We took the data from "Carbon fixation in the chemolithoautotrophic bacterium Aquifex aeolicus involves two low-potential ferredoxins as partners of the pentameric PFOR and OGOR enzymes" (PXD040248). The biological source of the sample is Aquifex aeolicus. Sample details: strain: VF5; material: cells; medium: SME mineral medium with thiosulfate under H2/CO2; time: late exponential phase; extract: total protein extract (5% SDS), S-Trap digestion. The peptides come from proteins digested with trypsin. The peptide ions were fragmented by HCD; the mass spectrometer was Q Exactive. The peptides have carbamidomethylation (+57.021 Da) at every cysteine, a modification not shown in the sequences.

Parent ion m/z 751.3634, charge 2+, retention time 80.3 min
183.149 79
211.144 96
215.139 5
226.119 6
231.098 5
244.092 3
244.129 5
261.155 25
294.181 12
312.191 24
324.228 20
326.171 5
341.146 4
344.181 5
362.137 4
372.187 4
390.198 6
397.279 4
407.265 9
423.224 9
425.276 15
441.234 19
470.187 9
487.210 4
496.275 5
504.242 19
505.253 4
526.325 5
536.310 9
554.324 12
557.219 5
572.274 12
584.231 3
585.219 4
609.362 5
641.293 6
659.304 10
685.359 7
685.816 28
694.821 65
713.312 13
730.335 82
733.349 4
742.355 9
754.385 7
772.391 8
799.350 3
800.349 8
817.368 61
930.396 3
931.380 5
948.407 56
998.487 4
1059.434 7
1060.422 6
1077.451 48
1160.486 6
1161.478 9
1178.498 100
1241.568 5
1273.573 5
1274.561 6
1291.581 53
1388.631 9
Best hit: LPLTEMSPENENK (0.99)
PTMs: none
Bond coverage: 10 of 12
Protein: 4-hydroxy-tetrahydrodipicolinate synthase (dapA, O67216)
Residues: 268-280
Species: Aquifex aeolicus
Measured neutral mass: 1500.712 Da
Peak labels: 183.149 (a2), 211.144 (b2), 215.139 (LT internal), 231.098 (TE internal), 244.092 (EN internal), 244.129 (y2-NH3), 261.155 (y2), 294.181 (PLT-H2O internal), 312.191 (PLT internal), 324.228 (b3), 326.171 (LTE-H2O internal), 341.146 (PEN internal), 344.181 (LTE internal), 362.137 (TEM internal), 372.187 (y3-H2O), 390.198 (y3), 397.279 (a4), 407.265 (b4-H2O), 425.276 (b4), 441.234 (PLTE internal), 470.187 (PENE internal), 487.210 (y4-NH3), 504.242 (y4), 536.310 (b5-H2O), 572.274 (PLTEM internal), 584.231 (PENEN internal), 659.304 (PLTEMS internal), 685.359 (b6), 685.816 (y12-H2O++), 694.821 (y12++), 713.312 (y6-NH3), 730.335 (y6), 742.355 (p-H2O++), 754.385 (b7-H2O), 772.391 (b7), 799.350 (y7-H2O), 800.349 (y7-NH3), 817.368 (y7), 930.396 (y8-H2O), 931.380 (y8-NH3), 948.407 (y8), 998.487 (b9), 1059.434 (y9-H2O), 1060.422 (y9-NH3), 1077.451 (y9), 1160.486 (y10-H2O), 1161.478 (y10-NH3), 1178.498 (y10), 1241.568 (b11), 1273.573 (y11-H2O), 1274.561 (y11-NH3), 1291.581 (y11), 1388.631 (y12)